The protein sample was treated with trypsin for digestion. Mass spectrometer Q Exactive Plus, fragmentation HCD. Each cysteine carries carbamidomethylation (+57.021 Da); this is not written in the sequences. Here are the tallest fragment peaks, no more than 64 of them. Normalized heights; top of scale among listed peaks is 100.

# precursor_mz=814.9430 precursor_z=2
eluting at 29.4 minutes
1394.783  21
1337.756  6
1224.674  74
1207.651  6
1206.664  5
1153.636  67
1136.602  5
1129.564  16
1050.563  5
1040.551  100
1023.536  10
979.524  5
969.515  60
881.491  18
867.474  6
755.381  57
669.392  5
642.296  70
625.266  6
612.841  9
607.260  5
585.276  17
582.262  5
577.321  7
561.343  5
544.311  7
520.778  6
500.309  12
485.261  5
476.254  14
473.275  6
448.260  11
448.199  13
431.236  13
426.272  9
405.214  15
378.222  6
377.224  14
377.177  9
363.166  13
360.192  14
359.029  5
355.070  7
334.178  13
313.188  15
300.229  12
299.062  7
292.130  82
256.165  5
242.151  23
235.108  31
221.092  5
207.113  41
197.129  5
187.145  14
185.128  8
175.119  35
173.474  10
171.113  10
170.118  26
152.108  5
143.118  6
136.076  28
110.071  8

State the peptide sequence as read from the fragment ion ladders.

For the precursor at m/z 814.9430 in charge state 2+, the neutral mass is 1627.871 Da.

y series read C-terminus first; origin at water plus a proton (19.018):
y1 175.119: +156.101 = R
y3 377.177: +202.058 = perhaps A + M, or D + S (order unknown)
y5 585.276: +208.099 = perhaps A + H (order unknown)
y6 642.296: +57.020 = G
y7 755.381: +113.085 = L/I
y? 969.515: +214.134 = perhaps L/I + T (order unknown)
y? 1040.551: +71.036 = A
y? 1153.636: +113.085 = L/I
y? 1224.674: +71.038 = A
y? 1337.756: +113.082 = L/I
y? 1394.783: +57.027 = G
Whole peptide (MH+) minus the last y ion: 234.10 = perhaps A + Y, or F + S, or H + P (order unknown)

b series, N-terminal residue first, counted from a proton (1.007):
b2 235.108: +234.101 = perhaps A + Y, or F + S, or H + P (order unknown)
b3 292.130: +57.022 = G
b4 405.214: +113.084 = L/I
b5 476.254: +71.040 = A

Sequence with mass gaps: [234.101]GLALA[214.134]LG[208.099][202.058]R. I and L are not distinguished.

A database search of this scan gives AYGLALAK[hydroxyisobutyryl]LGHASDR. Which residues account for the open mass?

234.101 = AY (calculated 234.100)
214.134 = K[hydroxyisobutyryl] (calculated 214.132)
208.099 = HA (calculated 208.096)
202.058 = SD (calculated 202.059)
The whole peptide comes to 1627.868 Da, against 1627.871 measured.

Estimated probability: 0.90
Peak assignments:
* 1040.551 = y9
* 292.130 = b3
* 1224.674 = y11
* 642.296 = y6
* 1153.636 = y10
* 969.515 = y8
* 755.381 = y7
* 207.113 = a2
* 175.119 = y1
* 235.108 = b2
* 136.076 = immonium Y
* 242.151 = internal GLA
* 1394.783 = y13
* 585.276 = y5
* 405.214 = b4
* 476.254 = b5
* 334.178 = internal YGL
* 171.113 = internal GL
* 612.841 = y11++
* 377.177 = y3
* 110.071 = immonium H
* 185.128 = internal LA
* 577.321 = y10++
* 1337.756 = y12
* 520.778 = y9++
* 1207.651 = y11-NH3
* 143.118 = internal GL-CO
* 625.266 = y6-NH3
* 1206.664 = y11-H2O
* 485.261 = y8++
* 221.092 = internal YG
* 1136.602 = y10-NH3
* 256.165 = internal ALA